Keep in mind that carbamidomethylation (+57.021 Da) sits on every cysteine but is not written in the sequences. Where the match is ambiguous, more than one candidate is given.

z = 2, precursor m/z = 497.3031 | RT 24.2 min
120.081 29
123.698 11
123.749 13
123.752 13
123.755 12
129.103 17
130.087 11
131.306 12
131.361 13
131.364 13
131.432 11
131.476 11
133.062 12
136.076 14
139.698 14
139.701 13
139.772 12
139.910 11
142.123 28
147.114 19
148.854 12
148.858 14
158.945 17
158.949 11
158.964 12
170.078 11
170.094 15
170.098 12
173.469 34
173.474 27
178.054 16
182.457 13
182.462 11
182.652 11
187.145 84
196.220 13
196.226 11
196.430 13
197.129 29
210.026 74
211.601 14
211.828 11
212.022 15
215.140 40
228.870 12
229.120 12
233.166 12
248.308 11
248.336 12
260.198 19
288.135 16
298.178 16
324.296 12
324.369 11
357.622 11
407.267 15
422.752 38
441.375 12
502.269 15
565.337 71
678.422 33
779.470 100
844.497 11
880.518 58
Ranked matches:
1) ITTIGTFIK [firm, 99%]
Mods: none
Chemical formula: C47H80N10O13
Matched intensity: 41%
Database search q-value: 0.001
Protein: Response regulatory domain-containing protein (KsCSTR_41500, Q1PXM3)
Precursor neutral mass: 992.592 Da
Order not shown by the fragments: G5-T6
Labelled peaks:
  120.081 imm. F
  129.103 y1-H2O
  130.087 y1-NH3
  147.114 y1
  187.145 a2
  197.129 b2-H2O
  215.140 b2
  260.198 y2
  298.178 b3-H2O
  407.267 y3
  565.337 y5
  678.422 y6
  779.470 y7
  880.518 y8

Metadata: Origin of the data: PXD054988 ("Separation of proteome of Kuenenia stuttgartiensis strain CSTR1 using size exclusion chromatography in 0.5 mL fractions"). Taxonomy: Candidatus Kuenenia stuttgartensis. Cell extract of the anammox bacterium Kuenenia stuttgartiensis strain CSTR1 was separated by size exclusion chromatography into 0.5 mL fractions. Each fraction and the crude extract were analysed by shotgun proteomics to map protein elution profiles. Recorded for this sample: run type: fraction series; strain: CSTR1; material: cell extract; extract: size exclusion fraction F18 (0.5 mL); fraction: F18. The digestion used trypsin. Data were collected with HCD fragmentation on Orbitrap Fusion.